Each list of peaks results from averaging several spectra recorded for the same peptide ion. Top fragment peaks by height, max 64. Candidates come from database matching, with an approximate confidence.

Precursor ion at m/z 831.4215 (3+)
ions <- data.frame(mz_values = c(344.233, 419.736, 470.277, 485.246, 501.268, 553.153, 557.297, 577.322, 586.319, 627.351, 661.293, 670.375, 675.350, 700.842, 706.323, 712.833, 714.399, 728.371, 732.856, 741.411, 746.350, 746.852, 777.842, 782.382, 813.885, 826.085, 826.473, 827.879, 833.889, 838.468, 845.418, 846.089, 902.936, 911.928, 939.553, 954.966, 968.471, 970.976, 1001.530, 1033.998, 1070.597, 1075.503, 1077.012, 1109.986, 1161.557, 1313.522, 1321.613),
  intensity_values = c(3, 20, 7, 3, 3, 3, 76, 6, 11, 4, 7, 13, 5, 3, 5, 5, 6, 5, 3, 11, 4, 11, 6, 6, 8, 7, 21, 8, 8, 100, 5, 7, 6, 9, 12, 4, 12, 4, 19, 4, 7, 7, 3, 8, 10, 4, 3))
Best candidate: TLKPSWILMTC(cam)C(cam)YPAIPLDGR, 99%
Modified residues: carbamidomethylation on C11 and carbamidomethylation on C12
Molecular formula: C112H178N28O30S3
Monoisotopic mass: 2491.2426 Da
Order not fixed by the main ion series: T1-K3, P4-I7, P17-R21
Annotation:
ion	m/z
y(8)	838.468
y(5)	557.297
b(7)	826.473
y(8) 2+	419.736
y(9)	1001.530
y(6)	670.375
b(8)	939.553
b(16) 2+	968.471
y(7)	741.411
b(10) 2+	586.319
y(10)	1161.557
b(15) 2+	911.928
y(14) 2+	833.889
b(13) 2+	827.879
y(11) 2+	661.293
y(18) 2+	1075.503
b(9)	1070.597
b(8) 2+	470.277
b(15)-H2O 2+	902.936
b(10)-H2O 2+	577.322
internal-PSWILM	728.371
b(12) 2+	746.350
y(9) 2+	501.268
internal-MTC(cam)C(cam)	553.153
y(11)	1321.613

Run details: Derived from Zea mays. These are CID spectra.